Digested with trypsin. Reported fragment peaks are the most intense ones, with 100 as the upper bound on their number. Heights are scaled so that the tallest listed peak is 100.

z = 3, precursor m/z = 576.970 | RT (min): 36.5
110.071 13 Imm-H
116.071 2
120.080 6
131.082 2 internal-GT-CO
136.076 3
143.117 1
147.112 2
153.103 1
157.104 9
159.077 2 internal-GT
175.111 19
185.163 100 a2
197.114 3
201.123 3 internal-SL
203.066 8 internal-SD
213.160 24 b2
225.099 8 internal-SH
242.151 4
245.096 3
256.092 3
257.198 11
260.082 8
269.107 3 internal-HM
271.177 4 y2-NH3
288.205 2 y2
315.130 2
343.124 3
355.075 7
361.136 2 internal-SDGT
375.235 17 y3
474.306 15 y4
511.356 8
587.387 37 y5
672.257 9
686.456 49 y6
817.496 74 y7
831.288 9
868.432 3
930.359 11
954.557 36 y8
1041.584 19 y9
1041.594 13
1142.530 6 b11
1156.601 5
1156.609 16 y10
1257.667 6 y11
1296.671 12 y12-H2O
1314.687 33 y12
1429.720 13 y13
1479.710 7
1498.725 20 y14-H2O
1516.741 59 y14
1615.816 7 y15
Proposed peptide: LVSDGTDSHMVLVSLR
Probability correct: 99%
Other contenders: none in contention
Formula: C73H125N21O25S
Bond coverage: 14 of 15
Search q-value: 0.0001
Observed mass: 1727.888 Da
Order not shown by the fragments: L15-R16